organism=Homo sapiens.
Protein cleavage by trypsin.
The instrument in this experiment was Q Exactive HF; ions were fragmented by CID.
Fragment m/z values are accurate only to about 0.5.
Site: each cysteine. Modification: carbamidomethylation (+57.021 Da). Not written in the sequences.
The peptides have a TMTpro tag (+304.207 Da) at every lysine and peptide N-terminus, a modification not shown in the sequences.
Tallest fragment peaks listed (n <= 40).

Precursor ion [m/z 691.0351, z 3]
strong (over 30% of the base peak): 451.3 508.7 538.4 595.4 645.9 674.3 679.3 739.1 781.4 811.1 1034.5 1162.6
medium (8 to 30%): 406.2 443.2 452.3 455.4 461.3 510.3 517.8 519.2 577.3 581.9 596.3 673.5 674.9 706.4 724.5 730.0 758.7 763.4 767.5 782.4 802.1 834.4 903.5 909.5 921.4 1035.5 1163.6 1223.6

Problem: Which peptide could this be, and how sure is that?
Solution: TGGADQSLQQGEGSK, very strong

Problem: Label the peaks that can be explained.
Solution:
406.2 b1
451.3 y1
452.3 y1 isotope
455.4 y6 2+
461.3 b7 2+
508.7 b8-H2O 2+
510.3 y7-H2O 2+
517.8 b8 2+
519.2 y7 2+
538.4 y2
577.3 y3-H2O
581.9 b9 2+
595.4 y3
596.3 y3 isotope
645.9 b10 2+
674.3 b11 2+
706.4 b5
724.5 y4
730.0 b12-H2O 2+
739.1 b12 2+
763.4 y5-H2O
767.5 b13 2+ or y12-H2O 2+
781.4 y5
782.4 y5 isotope
802.1 b14-H2O 2+
811.1 b14 2+
834.4 b6
903.5 b7-H2O
909.5 y6
921.4 b7
1034.5 b8
1035.5 b8 isotope
1162.6 b9
1163.6 b9 isotope

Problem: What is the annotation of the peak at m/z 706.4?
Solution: Peak at m/z 706.4, assigned b5: the first 5 residues (TGGAD), charge 1+.

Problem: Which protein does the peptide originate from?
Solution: Signal recognition particle 19 kDa protein (SRP19, P09132), residues 122 to 136.

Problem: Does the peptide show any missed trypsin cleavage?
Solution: Missed sites: 0.